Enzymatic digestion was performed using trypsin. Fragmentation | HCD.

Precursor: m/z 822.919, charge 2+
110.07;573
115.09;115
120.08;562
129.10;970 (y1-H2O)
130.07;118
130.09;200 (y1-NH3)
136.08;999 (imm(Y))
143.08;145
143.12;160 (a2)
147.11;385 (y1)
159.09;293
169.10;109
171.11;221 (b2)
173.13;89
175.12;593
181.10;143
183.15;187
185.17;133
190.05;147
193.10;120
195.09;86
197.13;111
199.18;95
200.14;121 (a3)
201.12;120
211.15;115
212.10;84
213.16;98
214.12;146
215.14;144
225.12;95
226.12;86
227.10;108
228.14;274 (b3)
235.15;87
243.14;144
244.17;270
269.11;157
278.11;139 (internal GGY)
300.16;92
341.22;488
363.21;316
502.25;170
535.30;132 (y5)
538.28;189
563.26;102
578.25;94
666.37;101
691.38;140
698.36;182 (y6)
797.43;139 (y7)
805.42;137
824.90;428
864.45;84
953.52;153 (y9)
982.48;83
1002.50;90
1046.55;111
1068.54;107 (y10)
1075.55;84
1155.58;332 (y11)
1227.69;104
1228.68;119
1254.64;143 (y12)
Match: LGGYVSDGVVYGSLMK
P(correct): 0.99
Next best: nothing close
Modified residues: none; Elemental formula: C74H117N17O23S; Theoretical neutral mass: 1643.8229 Da; Share of listed intensity explained: 36%; Bonds covered: 10 of 15; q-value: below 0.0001; Observed mass: 1643.823 Da